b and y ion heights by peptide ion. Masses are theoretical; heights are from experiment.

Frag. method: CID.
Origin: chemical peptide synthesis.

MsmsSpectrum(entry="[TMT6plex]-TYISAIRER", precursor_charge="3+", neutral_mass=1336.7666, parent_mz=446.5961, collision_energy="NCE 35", moz=[175.1190, 230.6350, 287.1770, 304.1616, 322.6956, 331.2179, 366.2116, 494.2812, 504.2853, 517.8134, 573.3467, 582.3347, 607.3653, 694.3973, 765.4344], rel_int=[46, 15, 15, 15, 8, 15, 15, 100, 31, 69, 15, 69, 46, 15, 15], annotation=["y1", "y3^2", "y4^2", "y2", "y5^2", "b1", "y6^2", "b2", "y8^2", "b7^2", "y4", "b8^2", "b3", "b4", "b5"])

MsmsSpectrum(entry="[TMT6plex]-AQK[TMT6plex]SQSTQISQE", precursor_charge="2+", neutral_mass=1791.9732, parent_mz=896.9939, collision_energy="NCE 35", moz=[301.2073, 429.2659, 476.2351, 544.8268, 595.3507, 604.2937, 659.3800, 705.3414, 715.9220, 746.8939, 759.4380, 786.5238, 792.3734, 873.5558, 1001.6144, 1088.6465, 1189.6941, 1317.7527, 1364.7219, 1430.8368], rel_int=[2, 4, 1, 4, 12, 9, 100, 2, 75, 2, 38, 5, 6, 6, 6, 2, 3, 2, 1, 2], annotation=["b1", "b2", "y4", "b6^2", "b7^2", "y5", "b8^2", "y6", "b9^2", "y11^2", "b10^2", "b3", "y7", "b4", "b5", "b6", "b7", "b8", "y10", "b9"])

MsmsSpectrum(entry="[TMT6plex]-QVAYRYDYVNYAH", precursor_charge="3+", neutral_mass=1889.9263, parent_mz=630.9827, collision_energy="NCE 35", moz=[227.1139, 424.2530, 528.3343, 563.2982, 644.8298, 694.3640, 751.3855, 766.3519, 767.3597, 832.9172, 868.4357], rel_int=[1, 1, 1, 16, 6, 6, 34, 3, 2, 45, 100], annotation=["y2", "b5^2", "b3", "b7^2", "b8^2", "b9^2", "b10^2", "y6", "y12^2", "b11^2", "b12^2"])

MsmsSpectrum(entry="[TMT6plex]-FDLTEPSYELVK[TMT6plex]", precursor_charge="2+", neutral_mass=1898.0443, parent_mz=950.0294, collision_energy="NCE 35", moz=[376.2757, 377.2386, 475.3441, 492.2656, 588.4282, 605.3496, 706.3973, 717.4708, 835.4399, 880.5341, 932.4927, 967.5662, 1019.5247, 1064.6189, 1182.5880, 1193.6615, 1294.7092, 1311.6306, 1407.7932, 1424.7147, 1522.8202, 1523.7831], rel_int=[24, 9, 10, 54, 15, 18, 18, 7, 83, 5, 4, 4, 3, 100, 5, 15, 23, 14, 36, 11, 12, 26], annotation=["y1", "b1", "y2", "b2", "y3", "b3", "b4", "y4", "b5", "y5", "b6", "y6", "b7", "y7", "b8", "y8", "y9", "b9", "y10", "b10", "y11", "b11"])

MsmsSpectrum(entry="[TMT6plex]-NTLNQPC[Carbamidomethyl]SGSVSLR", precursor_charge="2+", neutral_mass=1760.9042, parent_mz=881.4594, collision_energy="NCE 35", moz=[344.2131, 375.2350, 445.2608, 474.3035, 545.7691, 558.3448, 561.3355, 602.7906, 618.3569, 659.3326, 672.3878, 705.3890, 800.4464, 865.4196, 897.4991, 962.4724, 1057.5298, 1090.5310, 1144.5618, 1201.5833, 1204.5739, 1288.6154, 1317.6580, 1387.6837, 1418.7057, 1474.7157, 1587.7998], rel_int=[13, 3, 15, 5, 3, 19, 4, 1, 8, 1, 32, 8, 72, 6, 1, 100, 5, 19, 5, 3, 34, 6, 15, 4, 14, 5, 10], annotation=["b1", "y3", "b2", "y4", "y10^2", "b3", "y5", "y11^2", "y6", "y12^2", "b4", "y7", "b5", "y8", "b6", "y9", "b7", "y10", "b8", "b9", "y11", "b10", "y12", "b11", "y13", "b12", "b13"])

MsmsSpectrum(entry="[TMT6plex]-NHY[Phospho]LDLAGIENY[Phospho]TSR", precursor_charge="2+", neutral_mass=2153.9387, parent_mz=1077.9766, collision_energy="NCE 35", moz=[344.2131, 363.1987, 481.2720, 597.2813, 602.2739, 606.2283, 720.2712, 724.3017, 775.3661, 837.3857, 849.3138, 896.8809, 906.3737, 947.4048, 952.4127, 962.3979, 990.9208, 1019.4194, 1065.4968, 1090.4564, 1136.5339, 1193.5553, 1203.5405, 1306.6394, 1318.5675, 1431.6516, 1435.6820, 1549.7250, 1674.6812, 1792.7546, 1811.7401, 1980.8344], rel_int=[4, 2, 7, 2, 2, 10, 20, 7, 3, 8, 6, 2, 4, 5, 58, 13, 1, 100, 14, 15, 25, 6, 65, 13, 10, 8, 11, 5, 4, 2, 5, 2], annotation=["b1", "y3", "b2", "b8^2", "y10^2", "y4", "y5", "b3", "b11^2", "b4", "y6", "b12^2", "y14^2", "b13^2", "b5", "y7", "b14^2", "y8", "b6", "y9", "b7", "b8", "y10", "b9", "y11", "y12", "b10", "b11", "y13", "b12", "y14", "b14"])

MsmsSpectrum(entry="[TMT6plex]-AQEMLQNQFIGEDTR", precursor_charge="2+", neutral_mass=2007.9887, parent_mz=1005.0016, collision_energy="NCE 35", moz=[301.2073, 391.1936, 429.2659, 520.2361, 558.3085, 577.2576, 660.8307, 689.3490, 690.3417, 802.4330, 837.4101, 930.4916, 965.4687, 1044.5345, 1079.5116, 1172.5931, 1207.5702, 1319.6615, 1320.6543, 1432.7456, 1451.6947, 1489.7671, 1580.7373, 1618.8097, 1708.7959, 1733.8365, 1834.8843], rel_int=[9, 8, 23, 2, 61, 30, 6, 65, 30, 50, 29, 60, 13, 31, 38, 44, 31, 44, 55, 53, 38, 7, 16, 16, 14, 100, 8], annotation=["b1", "y3", "b2", "y4", "b3", "y5", "y11^2", "b4", "y6", "b5", "y7", "b6", "y8", "b7", "y9", "b8", "y10", "b9", "y11", "b10", "y12", "b11", "y13", "b12", "y14", "b13", "b14"])

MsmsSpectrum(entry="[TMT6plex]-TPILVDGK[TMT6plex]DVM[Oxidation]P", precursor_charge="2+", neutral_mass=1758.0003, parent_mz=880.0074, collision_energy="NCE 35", moz=[331.2179, 541.3547, 609.8337, 641.9104, 654.4388, 699.4238, 714.9021, 748.9581, 753.5072, 822.4758, 834.4592, 868.5341, 891.4807, 1006.5077, 1105.5760, 1218.6602, 1282.8135, 1397.8405, 1428.7970, 1496.9088], rel_int=[18, 7, 1, 8, 11, 91, 6, 67, 12, 100, 2, 33, 27, 11, 6, 5, 1, 2, 25, 3], annotation=["b1", "b3", "y9^2", "b8^2", "b4", "b9^2", "y11^2", "b10^2", "b5", "b11^2", "y5", "b6", "y6", "y7", "y8", "y9", "b8", "b9", "y11", "b10"])

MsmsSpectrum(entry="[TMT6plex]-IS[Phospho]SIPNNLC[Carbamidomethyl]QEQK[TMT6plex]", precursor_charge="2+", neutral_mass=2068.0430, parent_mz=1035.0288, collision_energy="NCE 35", moz=[343.2543, 376.2757, 504.3343, 510.2526, 597.2847, 631.8217, 633.3769, 680.3480, 710.3687, 761.4355, 807.4215, 863.9053, 921.4661, 1148.5931, 1262.6361, 1308.6221, 1359.6888, 1436.6807, 1472.7728, 1559.8049, 1565.7233, 1693.7819, 1726.8032], rel_int=[7, 7, 7, 4, 3, 2, 3, 6, 26, 5, 2, 1, 13, 9, 3, 2, 100, 2, 5, 10, 3, 2, 2], annotation=["b1", "y1", "y2", "b2", "b3", "y8^2", "y3", "y9^2", "b4", "y4", "b5", "y12^2", "y5", "y7", "y8", "b9", "y9", "b10", "y10", "y11", "b11", "b12", "y12"])

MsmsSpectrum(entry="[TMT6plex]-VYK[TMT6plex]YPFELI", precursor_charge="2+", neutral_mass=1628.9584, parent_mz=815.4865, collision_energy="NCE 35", moz=[329.2386, 374.2286, 492.3019, 506.8152, 521.2970, 555.3416, 618.3497, 628.8758, 693.3971, 749.9391, 781.4131, 849.5599, 1012.6232, 1138.6710, 1256.7444, 1301.7343, 1385.7870], rel_int=[7, 3, 8, 19, 1, 4, 4, 26, 100, 84, 5, 9, 14, 4, 2, 12, 1], annotation=["b1", "y3", "b2", "b4^2", "y4", "b5^2", "y5", "b6^2", "b7^2", "b8^2", "y6", "b3", "b4", "y7", "b6", "y8", "b7"])

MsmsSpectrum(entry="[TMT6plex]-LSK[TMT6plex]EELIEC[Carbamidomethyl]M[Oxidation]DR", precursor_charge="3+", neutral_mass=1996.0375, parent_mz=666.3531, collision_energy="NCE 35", moz=[458.7970, 523.3184, 579.8604, 597.2119, 636.4024, 700.9237, 780.9390, 911.9702], rel_int=[33, 83, 67, 17, 67, 67, 17, 100], annotation=["b4^2", "b5^2", "b6^2", "y4", "b7^2", "b8^2", "b9^2", "b11^2"])

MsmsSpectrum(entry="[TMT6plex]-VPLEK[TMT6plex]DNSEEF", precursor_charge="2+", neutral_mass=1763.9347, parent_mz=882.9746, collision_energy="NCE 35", moz=[295.1288, 329.2386, 426.2914, 511.2035, 513.3416, 539.3754, 570.8551, 613.7905, 627.8765, 668.4180, 670.3326, 671.3926, 718.8589, 735.9139, 740.2733, 800.4351, 1025.6759, 1097.5312, 1140.7029, 1226.5739, 1254.7458, 1339.6578, 1341.7778, 1436.7107], rel_int=[1, 54, 2, 1, 7, 4, 57, 1, 20, 16, 8, 18, 26, 65, 1, 100, 2, 13, 6, 7, 2, 3, 2, 95], annotation=["y2", "b1", "b2", "y4", "b5^2", "b3", "b6^2", "y8^2", "b7^2", "b4", "y9^2", "b8^2", "y10^2", "b9^2", "y6", "b10^2", "b5", "y7", "b6", "y8", "b7", "y9", "b8", "y10"])